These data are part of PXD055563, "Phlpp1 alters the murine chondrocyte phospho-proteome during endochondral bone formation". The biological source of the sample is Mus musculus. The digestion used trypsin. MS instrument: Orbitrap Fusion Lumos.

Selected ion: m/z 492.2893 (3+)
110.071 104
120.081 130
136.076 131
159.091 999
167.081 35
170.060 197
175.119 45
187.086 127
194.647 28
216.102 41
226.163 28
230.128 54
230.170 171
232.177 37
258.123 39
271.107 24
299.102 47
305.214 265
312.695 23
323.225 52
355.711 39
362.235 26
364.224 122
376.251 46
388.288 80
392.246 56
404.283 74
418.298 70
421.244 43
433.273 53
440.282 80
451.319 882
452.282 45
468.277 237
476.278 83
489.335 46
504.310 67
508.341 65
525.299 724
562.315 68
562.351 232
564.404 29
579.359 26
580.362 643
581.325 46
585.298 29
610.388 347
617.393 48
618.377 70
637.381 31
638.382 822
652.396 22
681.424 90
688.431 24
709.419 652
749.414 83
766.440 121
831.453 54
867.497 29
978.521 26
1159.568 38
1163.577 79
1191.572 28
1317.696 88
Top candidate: (tmtpro)-YGLAWEK(tmtpro) - 98%
Modified residues: a TMTpro tag on the N-terminus and a TMTpro tag on K7
Molecular formula: C58[13C]14H109N11[15N]4O17
Share of listed intensity explained: 70%
Bonds covered: 6 of 6
Order not shown by the fragments: none
Assigned peaks: imm. W 159.091; y1 451.319; b3 638.382; b2 525.299; b4 709.419; y2 580.362; a3 610.388; intact tag 305.214; b1 468.277; y2-H2O 562.351; imm. Y 136.076; y3 766.440; a4 681.424; y3-NH3 749.414; a1 440.282; internal AW-CO 230.128; internal AW 258.123; y1(2+) 226.163